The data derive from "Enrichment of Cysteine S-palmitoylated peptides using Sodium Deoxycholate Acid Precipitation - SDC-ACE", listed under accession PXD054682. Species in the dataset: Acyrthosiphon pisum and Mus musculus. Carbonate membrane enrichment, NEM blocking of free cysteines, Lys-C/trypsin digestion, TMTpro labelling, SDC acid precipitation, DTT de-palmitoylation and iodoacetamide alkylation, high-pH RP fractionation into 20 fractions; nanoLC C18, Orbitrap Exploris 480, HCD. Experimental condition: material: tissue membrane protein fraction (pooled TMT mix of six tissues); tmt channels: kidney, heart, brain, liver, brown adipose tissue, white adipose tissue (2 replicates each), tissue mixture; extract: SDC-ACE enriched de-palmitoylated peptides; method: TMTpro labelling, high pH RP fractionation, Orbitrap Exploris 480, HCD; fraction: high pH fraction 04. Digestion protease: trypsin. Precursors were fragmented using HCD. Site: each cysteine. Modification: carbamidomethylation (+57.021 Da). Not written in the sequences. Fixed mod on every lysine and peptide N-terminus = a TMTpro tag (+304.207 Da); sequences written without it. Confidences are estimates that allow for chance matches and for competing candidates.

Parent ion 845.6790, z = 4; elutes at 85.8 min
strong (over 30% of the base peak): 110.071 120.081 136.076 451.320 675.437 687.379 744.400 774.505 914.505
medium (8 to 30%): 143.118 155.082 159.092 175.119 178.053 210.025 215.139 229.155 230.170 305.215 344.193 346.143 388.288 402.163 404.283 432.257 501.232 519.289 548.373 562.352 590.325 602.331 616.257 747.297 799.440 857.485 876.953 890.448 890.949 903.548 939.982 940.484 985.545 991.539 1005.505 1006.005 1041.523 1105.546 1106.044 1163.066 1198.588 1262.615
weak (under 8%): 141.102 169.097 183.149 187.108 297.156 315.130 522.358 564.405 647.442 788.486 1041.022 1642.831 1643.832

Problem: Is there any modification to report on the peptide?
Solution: No modification to report.

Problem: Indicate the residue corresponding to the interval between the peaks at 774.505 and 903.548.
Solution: Gap of 129.043 observed, consistent with residue mass 129.043 for glutamate (E).

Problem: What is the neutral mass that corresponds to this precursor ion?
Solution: The expression (m/z − 1.00728) × 4 evaluates to 3378.687 Da.

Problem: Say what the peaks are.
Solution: [(175.12, "y1"), (432.26, "y4"), (519.29, "y5"), (590.33, "y6"), (687.38, "y7"), (344.19, "y7++"), (744.40, "y8"), (857.49, "y9"), (914.51, "y10"), (985.55, "y11"), (404.28, "b1"), (562.35, "b3"), (675.44, "b4"), (774.51, "b5"), (903.55, "b6"), (1642.83, "b12"), (890.45, "b13++"), (939.98, "b14++"), (1005.51, "b15++"), (1041.02, "b16++"), (1105.55, "b17++"), (647.44, "a4"), (141.10, "internal-PA-CO"), (155.08, "internal-GP"), (169.10, "internal-PA"), (315.13, "internal-AEN"), (110.07, "imm. H"), (120.08, "imm. F"), (136.08, "imm. Y"), (305.22, "tag ion"), (890.95, "b13++ iso1"), (940.48, "b14++ iso1"), (1006.01, "b15++ iso1"), (1041.52, "b16++ iso1"), (1106.04, "b17++ iso1"), (1643.83, "b12 iso1")]

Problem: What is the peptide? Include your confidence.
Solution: VTGLVEGNEYEFHVMAENAAGIGPASGISR (0.99)

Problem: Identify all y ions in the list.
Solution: y1, y4, y5, y6, y7, y8, y9, y10 and y11.

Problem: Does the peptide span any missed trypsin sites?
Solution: Zero.